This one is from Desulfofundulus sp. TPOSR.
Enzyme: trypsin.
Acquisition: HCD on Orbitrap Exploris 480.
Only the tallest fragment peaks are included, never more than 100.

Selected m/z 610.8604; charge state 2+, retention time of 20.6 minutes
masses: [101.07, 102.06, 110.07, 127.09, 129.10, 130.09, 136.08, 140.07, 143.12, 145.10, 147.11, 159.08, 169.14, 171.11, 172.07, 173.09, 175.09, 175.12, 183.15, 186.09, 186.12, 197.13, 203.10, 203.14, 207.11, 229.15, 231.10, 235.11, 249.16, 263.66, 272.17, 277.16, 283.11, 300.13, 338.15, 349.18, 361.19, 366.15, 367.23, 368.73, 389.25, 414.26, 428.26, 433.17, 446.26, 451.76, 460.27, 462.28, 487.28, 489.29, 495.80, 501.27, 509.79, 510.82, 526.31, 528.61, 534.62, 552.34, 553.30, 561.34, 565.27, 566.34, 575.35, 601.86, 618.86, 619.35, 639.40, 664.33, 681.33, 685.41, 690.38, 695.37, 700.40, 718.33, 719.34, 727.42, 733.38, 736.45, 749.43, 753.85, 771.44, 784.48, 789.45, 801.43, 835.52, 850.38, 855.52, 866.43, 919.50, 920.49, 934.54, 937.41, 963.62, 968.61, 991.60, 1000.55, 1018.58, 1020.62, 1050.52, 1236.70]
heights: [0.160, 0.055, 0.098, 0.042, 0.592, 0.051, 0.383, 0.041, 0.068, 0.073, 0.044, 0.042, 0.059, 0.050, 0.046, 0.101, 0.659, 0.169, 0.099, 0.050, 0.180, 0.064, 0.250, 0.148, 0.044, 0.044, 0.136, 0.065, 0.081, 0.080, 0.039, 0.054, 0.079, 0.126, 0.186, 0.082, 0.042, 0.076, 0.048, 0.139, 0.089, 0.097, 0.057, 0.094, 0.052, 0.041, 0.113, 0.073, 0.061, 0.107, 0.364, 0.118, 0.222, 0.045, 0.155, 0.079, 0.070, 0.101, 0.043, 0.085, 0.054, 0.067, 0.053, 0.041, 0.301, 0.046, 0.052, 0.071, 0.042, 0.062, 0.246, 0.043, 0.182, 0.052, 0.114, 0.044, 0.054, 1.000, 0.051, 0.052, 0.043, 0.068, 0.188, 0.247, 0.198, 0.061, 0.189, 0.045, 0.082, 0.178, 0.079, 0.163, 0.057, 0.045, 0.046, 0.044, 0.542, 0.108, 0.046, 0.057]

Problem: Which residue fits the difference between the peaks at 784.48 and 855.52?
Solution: The distance between the peaks is 71.04, which fits the residue mass of alanine (A), 71.04.

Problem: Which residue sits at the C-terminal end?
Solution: Alanine, symbol A.

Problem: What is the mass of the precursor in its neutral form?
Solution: It comes to 1219.706 Da, via (m/z − 1.00728) × 2.

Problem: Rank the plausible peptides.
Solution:
#1 KMTKPVVAYIA: secure

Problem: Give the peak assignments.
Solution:
136.08,immonium Y
203.14,y2
361.19,b3
428.26,b8++
489.29,b4
509.79,b9++
566.34,b10++
601.86,parent-H2O++
685.41,b6
784.48,b7
855.52,b8
1018.58,b9

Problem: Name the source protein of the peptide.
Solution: Succinate--CoA ligase [ADP-forming] subunit alpha (sucD, A0A1M6BJV2, Desulfofundulus thermosubterraneus), residues 224 to 234.

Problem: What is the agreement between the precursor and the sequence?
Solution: Computed m/z 610.8572, giving +5.2 ppm error.

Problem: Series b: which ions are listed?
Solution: b3, b4, b6, b7, b8, b9 and b10.

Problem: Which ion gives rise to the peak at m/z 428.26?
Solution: Assignment for m/z 428.26: b8++, i.e. the first 8 residues (KMTKPVVA), charge 2+.